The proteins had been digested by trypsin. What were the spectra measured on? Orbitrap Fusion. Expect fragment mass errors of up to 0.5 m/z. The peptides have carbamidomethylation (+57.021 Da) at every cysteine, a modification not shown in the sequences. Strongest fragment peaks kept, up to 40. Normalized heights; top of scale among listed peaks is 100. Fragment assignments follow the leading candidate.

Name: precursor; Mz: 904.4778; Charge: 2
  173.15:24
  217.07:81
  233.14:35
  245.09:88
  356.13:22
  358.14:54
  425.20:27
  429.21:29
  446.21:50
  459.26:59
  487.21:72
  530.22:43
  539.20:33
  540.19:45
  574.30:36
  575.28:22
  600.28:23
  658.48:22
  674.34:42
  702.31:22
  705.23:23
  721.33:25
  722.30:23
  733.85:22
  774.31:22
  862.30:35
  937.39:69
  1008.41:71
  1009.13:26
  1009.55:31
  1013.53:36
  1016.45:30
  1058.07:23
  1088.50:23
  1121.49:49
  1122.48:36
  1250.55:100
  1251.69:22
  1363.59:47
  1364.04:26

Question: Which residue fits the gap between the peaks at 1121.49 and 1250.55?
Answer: Measured gap 129.06 versus residue mass 129.04: a match to glutamate (E).

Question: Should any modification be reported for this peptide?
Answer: None.

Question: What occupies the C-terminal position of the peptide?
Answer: Residue: lysine (K).

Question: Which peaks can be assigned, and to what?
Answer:
y4 446.21
y5 +Q 574.30
y6 +F 721.33
y8 +SE 937.39
y9 +A 1008.41
y10 +I 1121.49
y11 +E 1250.55
y12 +L 1363.59
y4-NH3 429.21
b5-H2O 540.19
a2 173.15
a5 530.22
y10 iso1 1122.48
y11 iso1 1251.69

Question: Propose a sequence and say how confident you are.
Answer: SLPFLEIASEFQEAVK
ID confidence: almost certain, 99%